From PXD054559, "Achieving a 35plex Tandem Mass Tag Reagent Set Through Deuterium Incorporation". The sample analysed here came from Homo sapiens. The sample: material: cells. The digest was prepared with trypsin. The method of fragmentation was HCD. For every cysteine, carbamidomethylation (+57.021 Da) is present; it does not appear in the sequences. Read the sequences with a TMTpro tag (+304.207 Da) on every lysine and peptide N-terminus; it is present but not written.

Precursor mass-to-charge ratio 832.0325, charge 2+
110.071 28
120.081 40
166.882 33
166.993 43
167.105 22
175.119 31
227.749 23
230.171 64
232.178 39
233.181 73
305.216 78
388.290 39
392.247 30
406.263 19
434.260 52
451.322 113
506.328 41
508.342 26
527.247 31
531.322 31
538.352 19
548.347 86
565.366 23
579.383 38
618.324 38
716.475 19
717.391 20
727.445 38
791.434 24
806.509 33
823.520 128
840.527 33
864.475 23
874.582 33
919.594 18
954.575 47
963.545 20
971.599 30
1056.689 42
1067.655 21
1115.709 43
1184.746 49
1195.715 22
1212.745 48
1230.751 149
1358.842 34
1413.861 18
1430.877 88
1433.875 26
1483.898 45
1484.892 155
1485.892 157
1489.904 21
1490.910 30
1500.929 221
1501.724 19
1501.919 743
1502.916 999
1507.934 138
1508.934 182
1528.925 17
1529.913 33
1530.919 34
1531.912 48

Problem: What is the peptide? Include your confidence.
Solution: SRPVINIQK
Posterior probability: 0.99
Other possibilities: nothing close

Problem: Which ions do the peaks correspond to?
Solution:
823.520,p-NH3 2+
451.322,y1
548.347,b2
305.216,whole tag
1184.746,a8
1212.745,b8
954.575,b6-NH3
1115.709,y7
727.445,b4-NH3
579.383,y2
806.509,y4
840.527,b5-NH3
531.322,b2-NH3
392.247,b1
971.599,b6
1195.715,b8-NH3
1067.655,b7-NH3
919.594,y5

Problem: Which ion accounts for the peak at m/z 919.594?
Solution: m/z 919.594 = y5; the last 5 residues (INIQK), charge 1+.

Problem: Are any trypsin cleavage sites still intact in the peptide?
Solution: None present.